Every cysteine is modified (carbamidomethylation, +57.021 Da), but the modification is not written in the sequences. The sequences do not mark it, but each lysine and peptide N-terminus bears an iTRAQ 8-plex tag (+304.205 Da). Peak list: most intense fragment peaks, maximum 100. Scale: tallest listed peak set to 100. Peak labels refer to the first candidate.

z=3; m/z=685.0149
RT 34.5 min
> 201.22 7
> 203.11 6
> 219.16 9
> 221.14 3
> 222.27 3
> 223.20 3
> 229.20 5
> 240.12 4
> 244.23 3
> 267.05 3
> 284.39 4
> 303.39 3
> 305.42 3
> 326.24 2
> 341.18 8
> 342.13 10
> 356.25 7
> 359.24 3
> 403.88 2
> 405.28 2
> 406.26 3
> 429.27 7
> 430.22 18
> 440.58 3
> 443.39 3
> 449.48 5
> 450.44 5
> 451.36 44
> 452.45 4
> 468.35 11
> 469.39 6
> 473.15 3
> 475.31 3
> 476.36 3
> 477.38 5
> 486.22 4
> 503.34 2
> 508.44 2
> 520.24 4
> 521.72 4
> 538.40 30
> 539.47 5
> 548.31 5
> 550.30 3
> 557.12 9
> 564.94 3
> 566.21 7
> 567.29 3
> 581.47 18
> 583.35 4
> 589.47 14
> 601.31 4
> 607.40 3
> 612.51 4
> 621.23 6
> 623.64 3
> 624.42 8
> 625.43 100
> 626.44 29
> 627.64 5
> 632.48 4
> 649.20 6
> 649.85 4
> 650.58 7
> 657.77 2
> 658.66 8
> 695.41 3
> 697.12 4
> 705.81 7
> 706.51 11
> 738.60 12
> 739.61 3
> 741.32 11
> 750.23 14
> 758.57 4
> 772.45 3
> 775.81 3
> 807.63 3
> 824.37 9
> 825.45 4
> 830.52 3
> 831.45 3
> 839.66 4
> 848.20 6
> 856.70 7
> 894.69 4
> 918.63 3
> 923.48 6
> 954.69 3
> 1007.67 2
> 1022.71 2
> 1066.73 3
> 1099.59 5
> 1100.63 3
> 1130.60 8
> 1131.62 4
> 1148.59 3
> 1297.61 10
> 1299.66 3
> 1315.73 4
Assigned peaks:
451.36 → y1 +K
538.40 → y2 +S
625.43 → y3 +S
738.60 → y4 +I
839.66 → y5 +T
954.69 → y6 +D
468.35 → b1 +Y
581.47 → b2 +I
741.32 → b3 +C
1099.59 → b6 +DN[Deamidated]Q
1315.73 → b8 +DT
658.66 → b8²⁺
607.40 → y3-H2O
1297.61 → b8-H2O
452.45 → y1 iso1
539.47 → y2 iso1
626.44 → y3 iso1
739.61 → y4 iso1
1100.63 → b6 iso1
Rank 1: YICDN[Deamidated]QDTISSK (0.90)
Formula: C73[13C]14H141N21[15N]2O31S; Theoretical neutral mass: 2052.0295 Da; Error: -3.2 ppm; Explained intensity: 44%; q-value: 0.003; From protein: Albumin (ALB, P02769); Protein positions: 286-297; Stretches of unproven order: D4-Q6

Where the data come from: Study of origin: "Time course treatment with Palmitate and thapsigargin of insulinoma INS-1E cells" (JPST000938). Origin (species): Rattus rattus. Recorded for this sample: material: INS-1E insulinoma cells; strain: INS-1E. The enzyme used for digestion was trypsin. Instrument: LTQ Orbitrap Velos; fragmentation: CID. The fragment scans are low resolution (about ±0.5 m/z).